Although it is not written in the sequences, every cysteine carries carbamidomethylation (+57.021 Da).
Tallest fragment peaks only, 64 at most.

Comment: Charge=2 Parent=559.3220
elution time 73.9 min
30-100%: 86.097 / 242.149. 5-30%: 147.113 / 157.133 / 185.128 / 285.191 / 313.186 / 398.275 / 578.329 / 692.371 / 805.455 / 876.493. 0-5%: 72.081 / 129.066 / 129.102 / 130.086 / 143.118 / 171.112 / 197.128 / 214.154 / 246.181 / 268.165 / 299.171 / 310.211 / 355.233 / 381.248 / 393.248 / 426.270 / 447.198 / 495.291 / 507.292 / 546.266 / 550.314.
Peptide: AGIALNANFVK
Reliability: confident, 99%
Competing matches: none close
Modified residues: none; Molecular formula: C51H84N14O14; Calculated mass: 1116.6291 Da; Mass error: +0.3 ppm; Explained intensity: 96%; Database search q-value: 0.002; Taxon: Cryptococcus neoformans; Neutral mass: 1116.629 Da; Peptide ends: one end was not made by the enzyme
Fragment assignments:
mz,ion
72.081,immonium V
86.097,immonium L/I
129.066,b2
129.102,y1-H2O
130.086,y1-NH3
143.118,int(GI-CO)
147.113,y1
157.133,int(IA-CO)
171.112,int(GI)
185.128,int(IA)
214.154,a3
242.149,b3
246.181,y2
285.191,a4
299.171,int(ALN)
313.186,b4
355.233,int(GIAL)
393.248,y3
398.275,a5
426.270,b5
447.198,int(NANF)
495.291,y9²⁺
507.292,y4
550.314,parent-H2O²⁺
578.329,y5
692.371,y6
805.455,y7
876.493,y8

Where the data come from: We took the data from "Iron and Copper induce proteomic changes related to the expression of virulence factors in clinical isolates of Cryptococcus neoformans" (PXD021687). Species: Cryptococcus neoformans VNI. The sample: strain: clinical isolate 2807 (VNI); material: cytoplasmic protein extract of yeast cells; medium: minimal medium. The protein sample was treated with trypsin for digestion. Acquisition instrument: Q Exactive HF.